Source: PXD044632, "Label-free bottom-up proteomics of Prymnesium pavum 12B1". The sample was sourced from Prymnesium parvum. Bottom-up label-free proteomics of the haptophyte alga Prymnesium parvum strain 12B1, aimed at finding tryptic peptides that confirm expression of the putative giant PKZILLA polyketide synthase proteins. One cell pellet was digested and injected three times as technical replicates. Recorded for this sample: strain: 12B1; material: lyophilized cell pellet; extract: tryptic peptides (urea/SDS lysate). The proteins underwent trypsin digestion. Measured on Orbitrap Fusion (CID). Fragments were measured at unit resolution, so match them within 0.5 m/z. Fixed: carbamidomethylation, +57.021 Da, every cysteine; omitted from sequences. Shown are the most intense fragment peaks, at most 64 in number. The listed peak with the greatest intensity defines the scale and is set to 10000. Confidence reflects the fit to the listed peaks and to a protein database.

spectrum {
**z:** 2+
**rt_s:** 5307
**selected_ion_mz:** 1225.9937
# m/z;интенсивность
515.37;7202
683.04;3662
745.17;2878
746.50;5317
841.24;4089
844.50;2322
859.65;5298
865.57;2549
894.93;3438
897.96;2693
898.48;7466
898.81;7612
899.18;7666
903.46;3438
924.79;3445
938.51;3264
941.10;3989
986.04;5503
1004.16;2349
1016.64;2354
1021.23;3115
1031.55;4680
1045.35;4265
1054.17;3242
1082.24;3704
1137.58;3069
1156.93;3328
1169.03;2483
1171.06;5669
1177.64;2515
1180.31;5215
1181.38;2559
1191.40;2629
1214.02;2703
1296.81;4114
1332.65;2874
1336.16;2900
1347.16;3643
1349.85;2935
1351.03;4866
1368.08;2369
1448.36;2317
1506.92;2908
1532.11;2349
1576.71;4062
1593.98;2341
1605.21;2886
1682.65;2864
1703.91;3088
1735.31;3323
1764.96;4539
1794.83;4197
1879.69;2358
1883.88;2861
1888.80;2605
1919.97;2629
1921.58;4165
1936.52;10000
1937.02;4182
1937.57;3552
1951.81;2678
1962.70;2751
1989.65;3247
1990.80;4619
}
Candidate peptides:
* MALTLDDDDDDDAGENMVAPDGR (probable, 90%)
Modifications: none | Molecular formula: C96H151N27O44S2 | Explained intensity: 13% | Cleavages seen: 6 of 22 | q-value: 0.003 | From protein: mitogen-activated protein kinase kinase (AB1Y20_023745, A0AB34JFL1) | Position in protein: 8-30 | Organism: Prymnesium parvum | Cleavage: one end was not made by the enzyme
Fragment annotation: 515.37 [y5] | 745.17 [y7] | 859.65 [y8] | 1045.35 [y10] | 1576.71 [y15] | 1919.97 [b18-NH3] | 1921.58 [y18]